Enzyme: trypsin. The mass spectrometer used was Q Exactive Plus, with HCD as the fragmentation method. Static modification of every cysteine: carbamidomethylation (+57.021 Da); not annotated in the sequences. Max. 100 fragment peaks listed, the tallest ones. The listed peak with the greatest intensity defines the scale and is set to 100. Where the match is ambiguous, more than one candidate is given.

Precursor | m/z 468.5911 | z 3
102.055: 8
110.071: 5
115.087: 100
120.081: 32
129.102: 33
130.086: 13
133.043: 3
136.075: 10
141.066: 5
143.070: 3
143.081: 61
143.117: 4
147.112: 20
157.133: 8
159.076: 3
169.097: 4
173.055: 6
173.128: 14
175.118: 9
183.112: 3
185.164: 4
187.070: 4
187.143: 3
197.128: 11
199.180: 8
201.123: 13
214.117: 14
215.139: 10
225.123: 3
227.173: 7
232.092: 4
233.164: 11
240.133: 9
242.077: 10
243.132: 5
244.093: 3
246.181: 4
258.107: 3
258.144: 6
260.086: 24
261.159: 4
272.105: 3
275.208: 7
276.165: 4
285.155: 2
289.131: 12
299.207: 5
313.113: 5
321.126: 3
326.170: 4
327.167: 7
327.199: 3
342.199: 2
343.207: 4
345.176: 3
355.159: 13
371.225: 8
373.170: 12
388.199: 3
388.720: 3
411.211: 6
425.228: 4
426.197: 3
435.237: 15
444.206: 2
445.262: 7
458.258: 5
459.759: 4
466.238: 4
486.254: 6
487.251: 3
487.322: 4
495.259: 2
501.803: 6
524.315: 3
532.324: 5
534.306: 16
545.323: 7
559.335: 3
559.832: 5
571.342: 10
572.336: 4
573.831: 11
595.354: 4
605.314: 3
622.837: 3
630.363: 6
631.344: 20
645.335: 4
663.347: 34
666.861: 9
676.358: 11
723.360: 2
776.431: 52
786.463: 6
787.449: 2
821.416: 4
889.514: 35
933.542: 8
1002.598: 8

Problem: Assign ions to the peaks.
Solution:
102.06	immonium E
115.09	a2
129.10	y1-H2O
130.09	y1-NH3
133.04	immonium C(cam)
143.08	b2
147.11	y1
159.08	int. AD-CO
173.06	int. DG
173.13	int. SL-CO
183.11	int. SL-H2O
187.07	int. AD
199.18	int. LL-CO
201.12	int. SL
215.14	int. IE-CO
225.12	int. IE-H2O
227.17	int. LL
240.13	int. GSL-H2O
242.08	int. DGS-H2O
243.13	int. IE
244.09	int. ADG
258.11	b3
258.14	int. GSL
260.09	int. DGS
275.21	y2
289.13	int. CK
342.20	int. IEV
371.23	int. GSLL
373.17	int. DGSL
388.20	int. VCK
388.72	y6^2
435.24	y3
445.26	y7^2
501.80	y8^2
534.31	y4
545.32	y9^2
573.83	y10^2
631.34	y11^2
645.34	y5-H2O
663.35	y5
666.86	y12^2
776.43	y6
889.51	y7
1002.60	y8

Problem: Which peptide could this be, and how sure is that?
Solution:
- AADGSLLIEVCKK, 0.99
Probably co-isolated: AAAAAIFSKPEVVK (3+, m/z 467.94): b3 214.12, y2 246.18, b4 285.16, y5 571.34, y8 933.54